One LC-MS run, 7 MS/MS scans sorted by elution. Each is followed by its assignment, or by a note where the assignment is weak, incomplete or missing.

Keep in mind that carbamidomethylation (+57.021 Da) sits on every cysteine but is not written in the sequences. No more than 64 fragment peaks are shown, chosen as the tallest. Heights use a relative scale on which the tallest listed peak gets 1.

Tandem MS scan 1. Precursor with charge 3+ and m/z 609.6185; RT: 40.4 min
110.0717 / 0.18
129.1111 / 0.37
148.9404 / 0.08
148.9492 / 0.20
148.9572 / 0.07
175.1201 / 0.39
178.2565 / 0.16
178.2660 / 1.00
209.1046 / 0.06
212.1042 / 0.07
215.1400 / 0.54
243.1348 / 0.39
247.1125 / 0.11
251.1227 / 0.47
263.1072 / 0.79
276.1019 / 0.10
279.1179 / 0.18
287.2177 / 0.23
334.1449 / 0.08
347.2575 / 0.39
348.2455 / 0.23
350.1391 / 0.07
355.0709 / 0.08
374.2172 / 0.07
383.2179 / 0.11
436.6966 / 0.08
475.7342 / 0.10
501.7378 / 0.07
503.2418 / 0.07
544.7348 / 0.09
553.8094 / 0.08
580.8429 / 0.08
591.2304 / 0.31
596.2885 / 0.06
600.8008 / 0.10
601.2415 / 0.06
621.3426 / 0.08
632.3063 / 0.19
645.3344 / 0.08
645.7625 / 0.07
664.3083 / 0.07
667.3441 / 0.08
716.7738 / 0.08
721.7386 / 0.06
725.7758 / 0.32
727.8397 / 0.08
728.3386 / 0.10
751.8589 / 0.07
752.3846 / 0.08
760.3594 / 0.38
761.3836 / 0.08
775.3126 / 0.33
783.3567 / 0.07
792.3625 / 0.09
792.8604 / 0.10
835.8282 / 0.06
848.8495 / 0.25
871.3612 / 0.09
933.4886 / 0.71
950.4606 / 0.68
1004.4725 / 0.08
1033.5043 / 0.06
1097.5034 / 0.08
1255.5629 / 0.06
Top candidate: IEEGAASAM[Oxidation]PGEFHHAR via the M+1 peak
Estimated confidence: firm
Mods: oxidation on M9
Protein: Formamidopyrimidine-DNA glycosylase (mutM, Q2KDA9)
Protein positions: 82-98
Protein's organism: Rhizobium etli
Observed mass: 1825.834 Da (M+1 peak)
Stretches of unproven order: I1-E2, G4-A6, S7-A8, P10-E12, F13-H14, H15-A16
Ion assignments:
110.0717 / 0.18 <imm(H)>
129.1111 / 0.37 <unassigned>
148.9404 / 0.08 <unassigned>
148.9492 / 0.20 <unassigned>
148.9572 / 0.07 <unassigned>
175.1201 / 0.39 <y1>
178.2565 / 0.16 <unassigned>
178.2660 / 1.00 <unassigned>
209.1046 / 0.06 <unassigned>
212.1042 / 0.07 <unassigned>
215.1400 / 0.54 <a2>
243.1348 / 0.39 <b2>
247.1125 / 0.11 <unassigned>
251.1227 / 0.47 <unassigned>
263.1072 / 0.79 <unassigned>
276.1019 / 0.10 <unassigned>
279.1179 / 0.18 <unassigned>
287.2177 / 0.23 <unassigned>
334.1449 / 0.08 <unassigned>
347.2575 / 0.39 <unassigned>
348.2455 / 0.23 <unassigned>
350.1391 / 0.07 <unassigned>
355.0709 / 0.08 <unassigned>
374.2172 / 0.07 <unassigned>
383.2179 / 0.11 <y3>
436.6966 / 0.08 <unassigned>
475.7342 / 0.10 <y8²⁺>
501.7378 / 0.07 <unassigned>
503.2418 / 0.07 <y4-NH3>
544.7348 / 0.09 <unassigned>
553.8094 / 0.08 <unassigned>
580.8429 / 0.08 <unassigned>
591.2304 / 0.31 <unassigned>
596.2885 / 0.06 <unassigned>
600.8008 / 0.10 <unassigned>
601.2415 / 0.06 <unassigned>
621.3426 / 0.08 <unassigned>
632.3063 / 0.19 <unassigned>
645.3344 / 0.08 <unassigned>
645.7625 / 0.07 <unassigned>
664.3083 / 0.07 <unassigned>
667.3441 / 0.08 <y5>
716.7738 / 0.08 <unassigned>
721.7386 / 0.06 <unassigned>
725.7758 / 0.32 <unassigned>
727.8397 / 0.08 <y14²⁺>
728.3386 / 0.10 <y14²⁺ M+1>
751.8589 / 0.07 <unassigned>
752.3846 / 0.08 <unassigned>
760.3594 / 0.38 <y15-CH4SO²⁺>
761.3836 / 0.08 <unassigned>
775.3126 / 0.33 <unassigned>
783.3567 / 0.07 <y15-H2O²⁺>
792.3625 / 0.09 <y15²⁺>
792.8604 / 0.10 <y15²⁺ M+1>
835.8282 / 0.06 <unassigned>
848.8495 / 0.25 <unassigned>
871.3612 / 0.09 <unassigned>
933.4886 / 0.71 <unassigned>
950.4606 / 0.68 <y8>
1004.4725 / 0.08 <unassigned>
1033.5043 / 0.06 <y9-CH4SO>
1097.5034 / 0.08 <y9>
1255.5629 / 0.06 <y11>

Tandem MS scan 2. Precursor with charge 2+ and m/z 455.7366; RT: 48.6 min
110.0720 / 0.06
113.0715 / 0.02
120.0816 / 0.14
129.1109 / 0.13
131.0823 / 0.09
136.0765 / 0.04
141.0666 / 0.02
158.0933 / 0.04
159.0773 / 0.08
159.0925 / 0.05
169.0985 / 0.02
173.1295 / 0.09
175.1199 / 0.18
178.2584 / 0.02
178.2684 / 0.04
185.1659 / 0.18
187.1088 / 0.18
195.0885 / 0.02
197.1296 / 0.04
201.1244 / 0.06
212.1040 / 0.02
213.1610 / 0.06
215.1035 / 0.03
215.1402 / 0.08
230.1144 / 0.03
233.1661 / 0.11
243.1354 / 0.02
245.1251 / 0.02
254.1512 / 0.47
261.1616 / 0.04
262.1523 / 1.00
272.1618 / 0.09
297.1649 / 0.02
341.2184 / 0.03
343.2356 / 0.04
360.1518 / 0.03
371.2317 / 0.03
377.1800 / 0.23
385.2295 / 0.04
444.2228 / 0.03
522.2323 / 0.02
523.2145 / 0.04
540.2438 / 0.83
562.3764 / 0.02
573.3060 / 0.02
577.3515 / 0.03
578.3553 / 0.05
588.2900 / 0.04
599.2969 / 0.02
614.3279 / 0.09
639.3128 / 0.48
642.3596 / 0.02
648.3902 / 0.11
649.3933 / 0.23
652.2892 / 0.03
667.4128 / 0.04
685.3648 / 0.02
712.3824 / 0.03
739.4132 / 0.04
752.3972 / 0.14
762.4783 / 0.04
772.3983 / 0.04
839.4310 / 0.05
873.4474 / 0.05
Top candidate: ASLVYN[Deamidated]SR
Estimated confidence: firm
Mods: deamidation on N6
Precursor mass error: +3.3 ppm
Protein: Probable outer membrane protein (RHE_CH01812, Q2K981)
Protein positions: 214-221
Protein's organism: Rhizobium etli
Observed mass: 909.459 Da
Stretches of unproven order: none
Ion assignments:
110.0720 / 0.06 <unassigned>
113.0715 / 0.02 <unassigned>
120.0816 / 0.14 <unassigned>
129.1109 / 0.13 <unassigned>
131.0823 / 0.09 <a2>
136.0765 / 0.04 <imm(Y)>
141.0666 / 0.02 <b2-H2O>
158.0933 / 0.04 <y1-NH3>
159.0773 / 0.08 <b2>
159.0925 / 0.05 <unassigned>
169.0985 / 0.02 <unassigned>
173.1295 / 0.09 <int(SL-CO)>
175.1199 / 0.18 <y1>
178.2584 / 0.02 <unassigned>
178.2684 / 0.04 <unassigned>
185.1659 / 0.18 <int(LV-CO)>
187.1088 / 0.18 <unassigned>
195.0885 / 0.02 <unassigned>
197.1296 / 0.04 <unassigned>
201.1244 / 0.06 <int(SL)>
212.1040 / 0.02 <unassigned>
213.1610 / 0.06 <int(LV)>
215.1035 / 0.03 <unassigned>
215.1402 / 0.08 <unassigned>
230.1144 / 0.03 <unassigned>
233.1661 / 0.11 <unassigned>
243.1354 / 0.02 <unassigned>
245.1251 / 0.02 <y2-NH3>
254.1512 / 0.47 <b3-H2O>
261.1616 / 0.04 <unassigned>
262.1523 / 1.00 <y2>
272.1618 / 0.09 <b3>
297.1649 / 0.02 <unassigned>
341.2184 / 0.03 <unassigned>
343.2356 / 0.04 <a4>
360.1518 / 0.03 <y3-NH3>
371.2317 / 0.03 <b4>
377.1800 / 0.23 <y3>
385.2295 / 0.04 <unassigned>
444.2228 / 0.03 <unassigned>
522.2323 / 0.02 <y4-H2O>
523.2145 / 0.04 <y4-NH3>
540.2438 / 0.83 <y4>
562.3764 / 0.02 <unassigned>
573.3060 / 0.02 <unassigned>
577.3515 / 0.03 <unassigned>
578.3553 / 0.05 <unassigned>
588.2900 / 0.04 <unassigned>
599.2969 / 0.02 <unassigned>
614.3279 / 0.09 <unassigned>
639.3128 / 0.48 <y5>
642.3596 / 0.02 <unassigned>
648.3902 / 0.11 <unassigned>
649.3933 / 0.23 <unassigned>
652.2892 / 0.03 <unassigned>
667.4128 / 0.04 <unassigned>
685.3648 / 0.02 <unassigned>
712.3824 / 0.03 <unassigned>
739.4132 / 0.04 <unassigned>
752.3972 / 0.14 <y6>
762.4783 / 0.04 <unassigned>
772.3983 / 0.04 <unassigned>
839.4310 / 0.05 <y7>
873.4474 / 0.05 <unassigned>

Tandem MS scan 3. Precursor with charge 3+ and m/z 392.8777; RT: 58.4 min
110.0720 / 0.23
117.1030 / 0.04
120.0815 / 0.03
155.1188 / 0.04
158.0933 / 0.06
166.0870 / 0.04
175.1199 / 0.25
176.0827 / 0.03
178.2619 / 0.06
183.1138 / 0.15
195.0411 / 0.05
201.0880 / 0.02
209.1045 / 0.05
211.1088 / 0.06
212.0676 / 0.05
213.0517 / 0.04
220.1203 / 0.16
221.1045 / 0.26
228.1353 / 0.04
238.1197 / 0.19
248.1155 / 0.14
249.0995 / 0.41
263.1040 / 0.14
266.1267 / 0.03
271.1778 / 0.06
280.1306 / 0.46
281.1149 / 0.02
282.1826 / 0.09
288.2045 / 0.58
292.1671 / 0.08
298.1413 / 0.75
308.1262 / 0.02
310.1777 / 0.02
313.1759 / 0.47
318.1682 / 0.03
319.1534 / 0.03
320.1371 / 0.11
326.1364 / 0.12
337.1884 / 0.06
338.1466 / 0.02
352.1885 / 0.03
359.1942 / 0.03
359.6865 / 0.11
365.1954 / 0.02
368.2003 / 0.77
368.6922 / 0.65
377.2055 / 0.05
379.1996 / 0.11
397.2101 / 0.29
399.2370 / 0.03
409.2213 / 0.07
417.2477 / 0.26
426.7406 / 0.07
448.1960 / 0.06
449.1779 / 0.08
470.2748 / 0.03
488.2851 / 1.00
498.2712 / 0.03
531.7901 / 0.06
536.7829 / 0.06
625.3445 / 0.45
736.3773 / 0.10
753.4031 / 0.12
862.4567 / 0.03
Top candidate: AEHIRETYR via the M+2 peak
Estimated confidence: tentative
Observed mass: 1175.611 Da (M+2 peak)
Ion assignments:
110.0720 / 0.23 <imm(H)>
117.1030 / 0.04 <unassigned>
120.0815 / 0.03 <unassigned>
155.1188 / 0.04 <unassigned>
158.0933 / 0.06 <y1-NH3>
166.0870 / 0.04 <unassigned>
175.1199 / 0.25 <y1>
176.0827 / 0.03 <unassigned>
178.2619 / 0.06 <unassigned>
183.1138 / 0.15 <unassigned>
195.0411 / 0.05 <unassigned>
201.0880 / 0.02 <b2>
209.1045 / 0.05 <unassigned>
211.1088 / 0.06 <unassigned>
212.0676 / 0.05 <unassigned>
213.0517 / 0.04 <unassigned>
220.1203 / 0.16 <y3²⁺>
221.1045 / 0.26 <unassigned>
228.1353 / 0.04 <unassigned>
238.1197 / 0.19 <unassigned>
248.1155 / 0.14 <unassigned>
249.0995 / 0.41 <unassigned>
263.1040 / 0.14 <unassigned>
266.1267 / 0.03 <unassigned>
271.1778 / 0.06 <unassigned>
280.1306 / 0.46 <unassigned>
281.1149 / 0.02 <unassigned>
282.1826 / 0.09 <unassigned>
288.2045 / 0.58 <unassigned>
292.1671 / 0.08 <unassigned>
298.1413 / 0.75 <unassigned>
308.1262 / 0.02 <unassigned>
310.1777 / 0.02 <unassigned>
313.1759 / 0.47 <unassigned>
318.1682 / 0.03 <unassigned>
319.1534 / 0.03 <unassigned>
320.1371 / 0.11 <b3-H2O>
326.1364 / 0.12 <unassigned>
337.1884 / 0.06 <unassigned>
338.1466 / 0.02 <b3>
352.1885 / 0.03 <unassigned>
359.1942 / 0.03 <unassigned>
359.6865 / 0.11 <b6-H2O²⁺>
365.1954 / 0.02 <unassigned>
368.2003 / 0.77 <unassigned>
368.6922 / 0.65 <b6²⁺>
377.2055 / 0.05 <unassigned>
379.1996 / 0.11 <unassigned>
397.2101 / 0.29 <unassigned>
399.2370 / 0.03 <unassigned>
409.2213 / 0.07 <unassigned>
417.2477 / 0.26 <unassigned>
426.7406 / 0.07 <unassigned>
448.1960 / 0.06 <unassigned>
449.1779 / 0.08 <unassigned>
470.2748 / 0.03 <unassigned>
488.2851 / 1.00 <unassigned>
498.2712 / 0.03 <unassigned>
531.7901 / 0.06 <unassigned>
536.7829 / 0.06 <unassigned>
625.3445 / 0.45 <unassigned>
736.3773 / 0.10 <b6>
753.4031 / 0.12 <unassigned>
862.4567 / 0.03 <unassigned>

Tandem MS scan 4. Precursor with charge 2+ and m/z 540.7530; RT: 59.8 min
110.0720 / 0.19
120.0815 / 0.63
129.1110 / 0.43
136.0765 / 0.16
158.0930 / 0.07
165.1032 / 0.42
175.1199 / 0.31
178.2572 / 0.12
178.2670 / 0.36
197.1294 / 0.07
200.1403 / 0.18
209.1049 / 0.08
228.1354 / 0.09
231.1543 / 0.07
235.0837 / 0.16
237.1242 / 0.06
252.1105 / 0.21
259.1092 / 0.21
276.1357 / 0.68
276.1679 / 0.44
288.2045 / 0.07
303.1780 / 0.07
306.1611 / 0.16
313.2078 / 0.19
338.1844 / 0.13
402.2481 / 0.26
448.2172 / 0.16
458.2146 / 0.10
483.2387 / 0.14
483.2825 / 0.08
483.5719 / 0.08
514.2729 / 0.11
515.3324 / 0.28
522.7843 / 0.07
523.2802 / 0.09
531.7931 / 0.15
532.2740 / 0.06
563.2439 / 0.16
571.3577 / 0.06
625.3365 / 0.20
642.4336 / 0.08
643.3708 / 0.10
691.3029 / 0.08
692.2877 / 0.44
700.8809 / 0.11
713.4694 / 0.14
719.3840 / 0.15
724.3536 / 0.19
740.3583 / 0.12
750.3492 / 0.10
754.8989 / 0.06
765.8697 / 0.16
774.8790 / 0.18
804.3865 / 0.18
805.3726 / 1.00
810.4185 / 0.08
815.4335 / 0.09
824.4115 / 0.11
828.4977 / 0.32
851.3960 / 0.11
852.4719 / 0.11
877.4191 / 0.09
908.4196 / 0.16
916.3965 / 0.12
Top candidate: FQIEDGN[Deamidated]TR
Estimated confidence: firm
Mods: deamidation on N7
Precursor mass error: +2.9 ppm
Protein: Hypothetical conserved protein (RHE_CH02625, Q2K6Y9)
Protein positions: 94-102
Protein's organism: Rhizobium etli
Observed mass: 1079.491 Da
Stretches of unproven order: F1-Q2, G6-N7
Ion assignments:
110.0720 / 0.19 <unassigned>
120.0815 / 0.63 <imm(F)>
129.1110 / 0.43 <unassigned>
136.0765 / 0.16 <unassigned>
158.0930 / 0.07 <y1-NH3>
165.1032 / 0.42 <unassigned>
175.1199 / 0.31 <y1>
178.2572 / 0.12 <unassigned>
178.2670 / 0.36 <unassigned>
197.1294 / 0.07 <unassigned>
200.1403 / 0.18 <unassigned>
209.1049 / 0.08 <unassigned>
228.1354 / 0.09 <unassigned>
231.1543 / 0.07 <unassigned>
235.0837 / 0.16 <unassigned>
237.1242 / 0.06 <unassigned>
252.1105 / 0.21 <unassigned>
259.1092 / 0.21 <b2-NH3>
276.1357 / 0.68 <b2>
276.1679 / 0.44 <y2>
288.2045 / 0.07 <unassigned>
303.1780 / 0.07 <unassigned>
306.1611 / 0.16 <unassigned>
313.2078 / 0.19 <unassigned>
338.1844 / 0.13 <unassigned>
402.2481 / 0.26 <unassigned>
448.2172 / 0.16 <y4>
458.2146 / 0.10 <y8-H2O²⁺>
483.2387 / 0.14 <unassigned>
483.2825 / 0.08 <unassigned>
483.5719 / 0.08 <unassigned>
514.2729 / 0.11 <unassigned>
515.3324 / 0.28 <unassigned>
522.7843 / 0.07 <unassigned>
523.2802 / 0.09 <unassigned>
531.7931 / 0.15 <unassigned>
532.2740 / 0.06 <unassigned>
563.2439 / 0.16 <y5>
571.3577 / 0.06 <unassigned>
625.3365 / 0.20 <unassigned>
642.4336 / 0.08 <unassigned>
643.3708 / 0.10 <unassigned>
691.3029 / 0.08 <unassigned>
692.2877 / 0.44 <y6>
700.8809 / 0.11 <unassigned>
713.4694 / 0.14 <unassigned>
719.3840 / 0.15 <unassigned>
724.3536 / 0.19 <unassigned>
740.3583 / 0.12 <unassigned>
750.3492 / 0.10 <unassigned>
754.8989 / 0.06 <unassigned>
765.8697 / 0.16 <unassigned>
774.8790 / 0.18 <unassigned>
804.3865 / 0.18 <unassigned>
805.3726 / 1.00 <y7>
810.4185 / 0.08 <unassigned>
815.4335 / 0.09 <unassigned>
824.4115 / 0.11 <unassigned>
828.4977 / 0.32 <unassigned>
851.3960 / 0.11 <unassigned>
852.4719 / 0.11 <unassigned>
877.4191 / 0.09 <unassigned>
908.4196 / 0.16 <unassigned>
916.3965 / 0.12 <y8-NH3>

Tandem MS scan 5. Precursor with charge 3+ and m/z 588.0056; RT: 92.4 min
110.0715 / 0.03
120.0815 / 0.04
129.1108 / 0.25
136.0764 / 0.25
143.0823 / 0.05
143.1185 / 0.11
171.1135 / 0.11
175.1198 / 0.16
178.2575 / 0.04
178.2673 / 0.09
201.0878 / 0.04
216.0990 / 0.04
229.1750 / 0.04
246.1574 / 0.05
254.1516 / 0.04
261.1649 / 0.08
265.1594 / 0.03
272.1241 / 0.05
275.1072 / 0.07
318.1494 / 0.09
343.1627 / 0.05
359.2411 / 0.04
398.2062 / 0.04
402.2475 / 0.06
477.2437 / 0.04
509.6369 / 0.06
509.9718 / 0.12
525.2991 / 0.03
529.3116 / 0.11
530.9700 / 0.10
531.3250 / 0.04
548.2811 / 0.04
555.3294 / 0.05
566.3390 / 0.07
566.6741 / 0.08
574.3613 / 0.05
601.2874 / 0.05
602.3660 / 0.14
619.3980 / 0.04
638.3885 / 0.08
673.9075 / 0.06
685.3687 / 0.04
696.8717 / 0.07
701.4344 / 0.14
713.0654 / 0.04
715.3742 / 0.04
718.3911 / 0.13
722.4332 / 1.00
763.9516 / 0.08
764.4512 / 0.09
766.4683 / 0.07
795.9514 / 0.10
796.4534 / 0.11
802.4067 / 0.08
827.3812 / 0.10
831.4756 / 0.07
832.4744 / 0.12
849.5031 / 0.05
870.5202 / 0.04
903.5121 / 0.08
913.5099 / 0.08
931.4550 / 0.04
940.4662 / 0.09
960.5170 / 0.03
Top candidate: AVM[Oxidation]PAQTLAAIRPHLR via the M+1 peak
Estimated confidence: good
Mods: oxidation on M3
Protein: Hypothetical conserved protein (RHE_PE00437, Q2JZX5)
Protein positions: 28-43
Protein's organism: Rhizobium etli
Observed mass: 1760.995 Da (M+1 peak)
Stretches of unproven order: A1-V2, T7-L15
Ion assignments:
110.0715 / 0.03 <imm(H)>
120.0815 / 0.04 <unassigned>
129.1108 / 0.25 <unassigned>
136.0764 / 0.25 <unassigned>
143.0823 / 0.05 <unassigned>
143.1185 / 0.11 <a2>
171.1135 / 0.11 <b2>
175.1198 / 0.16 <y1>
178.2575 / 0.04 <unassigned>
178.2673 / 0.09 <unassigned>
201.0878 / 0.04 <unassigned>
216.0990 / 0.04 <unassigned>
229.1750 / 0.04 <unassigned>
246.1574 / 0.05 <unassigned>
254.1516 / 0.04 <b3-CH4SO>
261.1649 / 0.08 <unassigned>
265.1594 / 0.03 <unassigned>
272.1241 / 0.05 <unassigned>
275.1072 / 0.07 <unassigned>
318.1494 / 0.09 <b3>
343.1627 / 0.05 <unassigned>
359.2411 / 0.04 <unassigned>
398.2062 / 0.04 <int(PAQT)>
402.2475 / 0.06 <unassigned>
477.2437 / 0.04 <unassigned>
509.6369 / 0.06 <unassigned>
509.9718 / 0.12 <unassigned>
525.2991 / 0.03 <unassigned>
529.3116 / 0.11 <unassigned>
530.9700 / 0.10 <y14³⁺>
531.3250 / 0.04 <unassigned>
548.2811 / 0.04 <unassigned>
555.3294 / 0.05 <unassigned>
566.3390 / 0.07 <precursor-CH4SO³⁺>
566.6741 / 0.08 <precursor-CH4SO³⁺ M+1>
574.3613 / 0.05 <y10²⁺>
601.2874 / 0.05 <unassigned>
602.3660 / 0.14 <unassigned>
619.3980 / 0.04 <unassigned>
638.3885 / 0.08 <y11²⁺>
673.9075 / 0.06 <y12²⁺>
685.3687 / 0.04 <unassigned>
696.8717 / 0.07 <unassigned>
701.4344 / 0.14 <unassigned>
713.0654 / 0.04 <unassigned>
715.3742 / 0.04 <unassigned>
718.3911 / 0.13 <unassigned>
722.4332 / 1.00 <y13²⁺>
763.9516 / 0.08 <y14-CH4SO²⁺>
764.4512 / 0.09 <y14-CH4SO²⁺ M+1>
766.4683 / 0.07 <unassigned>
795.9514 / 0.10 <y14²⁺>
796.4534 / 0.11 <y14²⁺ M+1>
802.4067 / 0.08 <unassigned>
827.3812 / 0.10 <unassigned>
831.4756 / 0.07 <unassigned>
832.4744 / 0.12 <unassigned>
849.5031 / 0.05 <unassigned>
870.5202 / 0.04 <unassigned>
903.5121 / 0.08 <unassigned>
913.5099 / 0.08 <unassigned>
931.4550 / 0.04 <unassigned>
940.4662 / 0.09 <unassigned>
960.5170 / 0.03 <unassigned>

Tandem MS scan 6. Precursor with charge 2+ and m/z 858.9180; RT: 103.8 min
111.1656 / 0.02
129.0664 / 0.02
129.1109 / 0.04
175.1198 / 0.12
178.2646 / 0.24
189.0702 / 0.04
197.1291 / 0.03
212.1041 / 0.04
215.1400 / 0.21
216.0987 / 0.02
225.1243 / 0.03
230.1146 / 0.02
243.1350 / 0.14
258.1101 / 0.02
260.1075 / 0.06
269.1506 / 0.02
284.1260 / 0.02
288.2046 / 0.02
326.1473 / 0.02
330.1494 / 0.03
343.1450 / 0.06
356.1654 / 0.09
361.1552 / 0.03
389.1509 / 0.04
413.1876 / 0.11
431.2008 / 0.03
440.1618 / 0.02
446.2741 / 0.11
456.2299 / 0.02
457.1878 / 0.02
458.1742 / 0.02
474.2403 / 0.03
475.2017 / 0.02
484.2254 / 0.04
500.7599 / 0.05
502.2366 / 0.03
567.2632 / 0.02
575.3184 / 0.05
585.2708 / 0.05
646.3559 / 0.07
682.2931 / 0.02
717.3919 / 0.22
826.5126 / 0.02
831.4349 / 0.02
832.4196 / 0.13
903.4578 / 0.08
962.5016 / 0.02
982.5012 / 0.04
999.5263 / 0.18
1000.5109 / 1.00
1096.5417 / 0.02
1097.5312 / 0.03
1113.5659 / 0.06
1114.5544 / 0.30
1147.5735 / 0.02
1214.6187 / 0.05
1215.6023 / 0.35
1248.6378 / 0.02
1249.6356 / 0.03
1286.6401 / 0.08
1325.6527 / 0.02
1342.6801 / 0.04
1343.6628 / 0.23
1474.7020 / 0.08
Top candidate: EIMGATNPAN[Deamidated]AAEGTIR
Estimated confidence: firm
Mods: deamidation on N10
Precursor mass error: +3.8 ppm
Protein: Nucleoside diphosphate kinase (ndk, Q2KA61)
Protein positions: 88-104
Protein's organism: Rhizobium etli
Observed mass: 1715.821 Da
Stretches of unproven order: E1-I2, G14-T15
Ion assignments:
111.1656 / 0.02 <unassigned>
129.0664 / 0.02 <int(GA)>
129.1109 / 0.04 <unassigned>
175.1198 / 0.12 <y1>
178.2646 / 0.24 <unassigned>
189.0702 / 0.04 <int(MG)>
197.1291 / 0.03 <unassigned>
212.1041 / 0.04 <int(NP)>
215.1400 / 0.21 <a2>
216.0987 / 0.02 <int(TN)>
225.1243 / 0.03 <b2-H2O>
230.1146 / 0.02 <int(GAT)>
243.1350 / 0.14 <b2>
258.1101 / 0.02 <int(AN[Deamidated]A)>
260.1075 / 0.06 <int(MGA)>
269.1506 / 0.02 <unassigned>
284.1260 / 0.02 <int(PAN[Deamidated])>
288.2046 / 0.02 <y2>
326.1473 / 0.02 <unassigned>
330.1494 / 0.03 <unassigned>
343.1450 / 0.06 <unassigned>
356.1654 / 0.09 <b3-H2O>
361.1552 / 0.03 <int(MGAT)>
389.1509 / 0.04 <unassigned>
413.1876 / 0.11 <b4-H2O>
431.2008 / 0.03 <b4>
440.1618 / 0.02 <unassigned>
446.2741 / 0.11 <y4>
456.2299 / 0.02 <unassigned>
457.1878 / 0.02 <unassigned>
458.1742 / 0.02 <unassigned>
474.2403 / 0.03 <a5>
475.2017 / 0.02 <unassigned>
484.2254 / 0.04 <b5-H2O>
500.7599 / 0.05 <y10²⁺>
502.2366 / 0.03 <b5>
567.2632 / 0.02 <unassigned>
575.3184 / 0.05 <y5>
585.2708 / 0.05 <b6-H2O>
646.3559 / 0.07 <y6>
682.2931 / 0.02 <unassigned>
717.3919 / 0.22 <y7>
826.5126 / 0.02 <unassigned>
831.4349 / 0.02 <unassigned>
832.4196 / 0.13 <y8>
903.4578 / 0.08 <y9>
962.5016 / 0.02 <unassigned>
982.5012 / 0.04 <y10-H2O>
999.5263 / 0.18 <unassigned>
1000.5109 / 1.00 <y10>
1096.5417 / 0.02 <y11-H2O>
1097.5312 / 0.03 <y11-NH3>
1113.5659 / 0.06 <unassigned>
1114.5544 / 0.30 <y11>
1147.5735 / 0.02 <unassigned>
1214.6187 / 0.05 <unassigned>
1215.6023 / 0.35 <y12>
1248.6378 / 0.02 <unassigned>
1249.6356 / 0.03 <unassigned>
1286.6401 / 0.08 <y13>
1325.6527 / 0.02 <y14-H2O>
1342.6801 / 0.04 <unassigned>
1343.6628 / 0.23 <y14>
1474.7020 / 0.08 <y15>

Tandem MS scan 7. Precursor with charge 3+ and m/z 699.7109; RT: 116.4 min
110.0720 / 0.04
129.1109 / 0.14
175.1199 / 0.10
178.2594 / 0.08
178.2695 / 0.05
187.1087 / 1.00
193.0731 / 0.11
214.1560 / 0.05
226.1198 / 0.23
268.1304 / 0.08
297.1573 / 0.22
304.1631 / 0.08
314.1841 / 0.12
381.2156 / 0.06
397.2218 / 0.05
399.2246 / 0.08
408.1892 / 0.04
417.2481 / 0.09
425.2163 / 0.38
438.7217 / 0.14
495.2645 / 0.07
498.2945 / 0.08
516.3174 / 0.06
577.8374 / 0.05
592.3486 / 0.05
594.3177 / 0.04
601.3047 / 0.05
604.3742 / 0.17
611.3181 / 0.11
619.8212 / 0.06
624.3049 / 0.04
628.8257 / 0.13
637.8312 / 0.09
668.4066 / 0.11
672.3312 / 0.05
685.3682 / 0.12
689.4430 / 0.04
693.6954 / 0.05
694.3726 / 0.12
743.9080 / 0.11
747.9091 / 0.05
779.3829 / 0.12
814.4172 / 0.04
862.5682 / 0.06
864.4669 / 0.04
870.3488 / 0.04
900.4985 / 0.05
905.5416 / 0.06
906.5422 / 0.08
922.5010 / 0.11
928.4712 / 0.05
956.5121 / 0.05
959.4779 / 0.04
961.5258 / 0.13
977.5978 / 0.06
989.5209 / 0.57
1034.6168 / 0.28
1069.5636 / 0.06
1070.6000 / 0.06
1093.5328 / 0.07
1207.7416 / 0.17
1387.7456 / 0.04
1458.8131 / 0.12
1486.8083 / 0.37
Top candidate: GHLRDEAPIPTSLVPQAQPA
Estimated confidence: good
Mods: none
Precursor mass error: +4.5 ppm
Protein: cytochrome-c oxidase (RHE_PD00296, Q8KLH7)
Protein positions: 520-539
Protein's organism: Rhizobium etli
Observed mass: 2096.111 Da
Stretches of unproven order: G1-A7, P10-T11, P15-Q18, P19-A20
Ion assignments:
110.0720 / 0.04 <imm(H)>
129.1109 / 0.14 <unassigned>
175.1199 / 0.10 <unassigned>
178.2594 / 0.08 <unassigned>
178.2695 / 0.05 <unassigned>
187.1087 / 1.00 <y2>
193.0731 / 0.11 <unassigned>
214.1560 / 0.05 <unassigned>
226.1198 / 0.23 <int(PQ)>
268.1304 / 0.08 <unassigned>
297.1573 / 0.22 <y3-H2O>
304.1631 / 0.08 <unassigned>
314.1841 / 0.12 <unassigned>
381.2156 / 0.06 <unassigned>
397.2218 / 0.05 <unassigned>
399.2246 / 0.08 <int(IPTS)>
408.1892 / 0.04 <unassigned>
417.2481 / 0.09 <unassigned>
425.2163 / 0.38 <int(PQAQ)>
438.7217 / 0.14 <b8²⁺>
495.2645 / 0.07 <b9²⁺>
498.2945 / 0.08 <int(PTSLV)>
516.3174 / 0.06 <unassigned>
577.8374 / 0.05 <unassigned>
592.3486 / 0.05 <unassigned>
594.3177 / 0.04 <b11²⁺>
601.3047 / 0.05 <unassigned>
604.3742 / 0.17 <unassigned>
611.3181 / 0.11 <y6>
619.8212 / 0.06 <unassigned>
624.3049 / 0.04 <unassigned>
628.8257 / 0.13 <b12-H2O²⁺>
637.8312 / 0.09 <b12²⁺>
668.4066 / 0.11 <unassigned>
672.3312 / 0.05 <unassigned>
685.3682 / 0.12 <b13-H2O²⁺>
689.4430 / 0.04 <unassigned>
693.6954 / 0.05 <unassigned>
694.3726 / 0.12 <b13²⁺>
743.9080 / 0.11 <b14²⁺>
747.9091 / 0.05 <unassigned>
779.3829 / 0.12 <b7>
814.4172 / 0.04 <unassigned>
862.5682 / 0.06 <unassigned>
864.4669 / 0.04 <unassigned>
870.3488 / 0.04 <unassigned>
900.4985 / 0.05 <unassigned>
905.5416 / 0.06 <unassigned>
906.5422 / 0.08 <unassigned>
922.5010 / 0.11 <unassigned>
928.4712 / 0.05 <unassigned>
956.5121 / 0.05 <unassigned>
959.4779 / 0.04 <unassigned>
961.5258 / 0.13 <a9>
977.5978 / 0.06 <unassigned>
989.5209 / 0.57 <b9>
1034.6168 / 0.28 <unassigned>
1069.5636 / 0.06 <unassigned>
1070.6000 / 0.06 <unassigned>
1093.5328 / 0.07 <unassigned>
1207.7416 / 0.17 <unassigned>
1387.7456 / 0.04 <b13>
1458.8131 / 0.12 <a14>
1486.8083 / 0.37 <b14>

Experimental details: Organism(s): Rhizobium etli CFN 42. The sample: strain: CFN42; material: bacteroids from root nodules; setting: symbiosis with Phaseolus vulgaris; time: 18 days post-inoculation. Protease used: trypsin. Fragment spectra were generated by HCD and measured on LTQ.